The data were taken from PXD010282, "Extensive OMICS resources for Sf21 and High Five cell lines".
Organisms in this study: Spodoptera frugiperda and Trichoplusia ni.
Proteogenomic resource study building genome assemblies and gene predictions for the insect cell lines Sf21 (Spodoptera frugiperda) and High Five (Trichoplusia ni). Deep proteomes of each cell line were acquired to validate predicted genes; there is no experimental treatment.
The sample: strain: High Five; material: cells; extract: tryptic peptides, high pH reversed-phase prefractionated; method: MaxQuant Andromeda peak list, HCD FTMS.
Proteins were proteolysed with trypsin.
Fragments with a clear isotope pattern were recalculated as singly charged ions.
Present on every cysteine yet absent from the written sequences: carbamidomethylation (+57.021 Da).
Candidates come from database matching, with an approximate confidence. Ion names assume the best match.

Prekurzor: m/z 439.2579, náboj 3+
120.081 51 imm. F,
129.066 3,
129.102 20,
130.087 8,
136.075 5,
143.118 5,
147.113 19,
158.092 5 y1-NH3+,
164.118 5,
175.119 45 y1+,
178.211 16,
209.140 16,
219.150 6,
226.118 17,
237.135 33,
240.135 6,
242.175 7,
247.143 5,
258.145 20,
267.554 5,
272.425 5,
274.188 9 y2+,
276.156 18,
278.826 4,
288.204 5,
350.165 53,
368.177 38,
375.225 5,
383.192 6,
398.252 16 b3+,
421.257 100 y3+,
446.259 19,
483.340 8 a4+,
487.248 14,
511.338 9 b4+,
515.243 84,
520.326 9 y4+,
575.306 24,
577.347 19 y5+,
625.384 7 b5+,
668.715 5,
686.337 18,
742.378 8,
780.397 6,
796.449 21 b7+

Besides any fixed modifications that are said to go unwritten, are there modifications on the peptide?
Nope.

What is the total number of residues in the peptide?
Residues: 11.

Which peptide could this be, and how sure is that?
LRQINNGVFVR (99%)

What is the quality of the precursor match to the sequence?
The calculated m/z is 439.2580, so the error is -0.1 ppm.